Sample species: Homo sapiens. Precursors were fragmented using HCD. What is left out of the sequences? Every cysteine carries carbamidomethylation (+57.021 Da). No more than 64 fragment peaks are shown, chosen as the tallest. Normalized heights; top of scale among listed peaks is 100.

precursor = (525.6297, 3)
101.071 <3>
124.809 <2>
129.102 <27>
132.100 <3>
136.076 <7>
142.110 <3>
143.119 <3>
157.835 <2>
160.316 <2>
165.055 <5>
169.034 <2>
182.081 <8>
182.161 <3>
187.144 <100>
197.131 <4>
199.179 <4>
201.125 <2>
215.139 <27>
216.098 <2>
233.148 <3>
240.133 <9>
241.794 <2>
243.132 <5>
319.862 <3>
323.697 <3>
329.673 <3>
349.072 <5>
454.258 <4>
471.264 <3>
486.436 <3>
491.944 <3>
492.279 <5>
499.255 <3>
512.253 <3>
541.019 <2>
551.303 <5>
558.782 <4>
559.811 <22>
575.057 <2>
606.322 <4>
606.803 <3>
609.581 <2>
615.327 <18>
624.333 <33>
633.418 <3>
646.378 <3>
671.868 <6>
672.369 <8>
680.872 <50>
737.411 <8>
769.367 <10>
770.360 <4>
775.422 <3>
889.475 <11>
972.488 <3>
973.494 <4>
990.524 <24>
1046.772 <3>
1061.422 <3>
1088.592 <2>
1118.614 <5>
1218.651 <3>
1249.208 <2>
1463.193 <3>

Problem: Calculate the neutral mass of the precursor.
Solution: 1573.867 Da, which is the difference m/z − 1.00728 multiplied by 3.

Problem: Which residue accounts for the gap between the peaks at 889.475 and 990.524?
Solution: Gap of 101.049 observed, consistent with residue mass 101.048 for threonine (T).

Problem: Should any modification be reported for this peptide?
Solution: None to report.

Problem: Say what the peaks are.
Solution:
132.100 y1+
233.148 y2+
646.378 y5+
323.697 y5++
775.422 y6+
889.475 y7+
990.524 y8+
1118.614 y9+
559.811 y9++
624.333 y10++
680.872 y11++
737.411 y12++
491.944 y12+++
215.139 b2+
671.868 b11++
973.494 y8-NH3+
551.303 y9-NH3++
615.327 y10-H2O++
672.369 y11-NH3++
197.131 b2-H2O+
187.144 a2+
216.098 int. TN
243.132 int. IE
492.279 y12+++ M+1

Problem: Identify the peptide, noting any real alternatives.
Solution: TLIEKTNEERKTL
Probability: 99%
Close rivals: none in contention